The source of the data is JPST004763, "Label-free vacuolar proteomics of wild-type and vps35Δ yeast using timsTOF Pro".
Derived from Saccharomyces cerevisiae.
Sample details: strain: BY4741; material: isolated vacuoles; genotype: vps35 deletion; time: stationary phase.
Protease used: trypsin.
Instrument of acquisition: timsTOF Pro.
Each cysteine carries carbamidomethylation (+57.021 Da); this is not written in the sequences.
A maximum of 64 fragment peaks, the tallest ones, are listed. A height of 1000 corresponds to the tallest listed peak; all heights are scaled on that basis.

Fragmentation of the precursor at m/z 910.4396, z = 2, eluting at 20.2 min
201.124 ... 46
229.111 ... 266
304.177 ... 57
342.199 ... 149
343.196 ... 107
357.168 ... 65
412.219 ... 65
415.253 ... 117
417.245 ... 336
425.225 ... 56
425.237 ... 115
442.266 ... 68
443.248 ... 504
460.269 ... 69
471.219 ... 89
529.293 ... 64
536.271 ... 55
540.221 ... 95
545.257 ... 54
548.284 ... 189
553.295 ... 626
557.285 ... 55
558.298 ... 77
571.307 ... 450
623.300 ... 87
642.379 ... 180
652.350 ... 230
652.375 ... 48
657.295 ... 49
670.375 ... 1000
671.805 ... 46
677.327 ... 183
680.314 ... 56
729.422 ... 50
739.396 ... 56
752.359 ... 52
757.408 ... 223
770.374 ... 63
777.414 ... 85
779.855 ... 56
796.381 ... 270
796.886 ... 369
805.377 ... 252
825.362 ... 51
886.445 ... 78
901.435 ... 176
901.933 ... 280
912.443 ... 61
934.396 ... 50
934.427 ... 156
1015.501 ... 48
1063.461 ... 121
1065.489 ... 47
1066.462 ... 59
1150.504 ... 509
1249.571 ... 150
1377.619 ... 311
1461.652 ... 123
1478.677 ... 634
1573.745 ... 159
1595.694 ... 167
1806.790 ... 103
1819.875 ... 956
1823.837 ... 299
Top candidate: DLLTQVSEEQEMELR
Match confidence: firm, 99%
Modified residues: none
Chemical formula: C75H126N20O30S
Backbone bonds with an ion: 11 of 14
Protein match: Protein SSO2 (SSO2, P39926)
Residues: 67-81
Order not fixed by the main ion series: D1-L2, E13-R15
Fragment matches: a2 = 201.124; b3 = 342.199; internal LTQ = 343.196; a4 = 415.253; y3 = 417.245; b4-18 = 425.237; internal LTQV = 442.266; b4 = 443.248; y4 = 548.284; b5-18 = 553.295; b5 = 571.307; a6 = 642.379; b6 = 670.375; y5 = 677.327; y11-18(2+) = 680.314; b7-18 = 739.396; b7 = 757.408; y13(2+) = 796.381; y13(2+) iso1 = 796.886; y6 = 805.377; b8 = 886.445; parent-18(2+) = 901.435; parent-17(2+) = 901.933; y7 = 934.427; b9 = 1015.501; y8 = 1063.461; y9 = 1150.504; y10 = 1249.571; y11 = 1377.619; y12-17 = 1461.652; y12 = 1478.677; y13-18 = 1573.745; parent = 1819.875